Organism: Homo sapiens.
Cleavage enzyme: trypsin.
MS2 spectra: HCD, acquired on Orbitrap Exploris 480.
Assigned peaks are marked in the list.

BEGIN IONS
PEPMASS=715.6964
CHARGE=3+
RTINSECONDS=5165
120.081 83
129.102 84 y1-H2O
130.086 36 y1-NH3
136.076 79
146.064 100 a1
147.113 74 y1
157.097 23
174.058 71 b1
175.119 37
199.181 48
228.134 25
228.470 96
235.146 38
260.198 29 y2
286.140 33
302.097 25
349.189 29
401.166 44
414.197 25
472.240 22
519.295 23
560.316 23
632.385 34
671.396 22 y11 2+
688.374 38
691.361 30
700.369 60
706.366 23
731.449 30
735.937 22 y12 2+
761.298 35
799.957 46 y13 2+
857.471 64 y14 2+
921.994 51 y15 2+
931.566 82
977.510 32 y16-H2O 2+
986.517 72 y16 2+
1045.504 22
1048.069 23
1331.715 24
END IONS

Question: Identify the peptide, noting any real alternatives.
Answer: [+42.0106]-MEEDQELERKAIEELLK (prob. 99%)

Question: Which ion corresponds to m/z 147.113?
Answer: m/z: 147.113 | Ion: y1 | Description: the last residue (K), charge 1+

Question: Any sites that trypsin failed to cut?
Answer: The sequence shows 2: after R9 and K10.

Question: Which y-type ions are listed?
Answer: y1, y2, y11, y12, y13, y14, y15 and y16.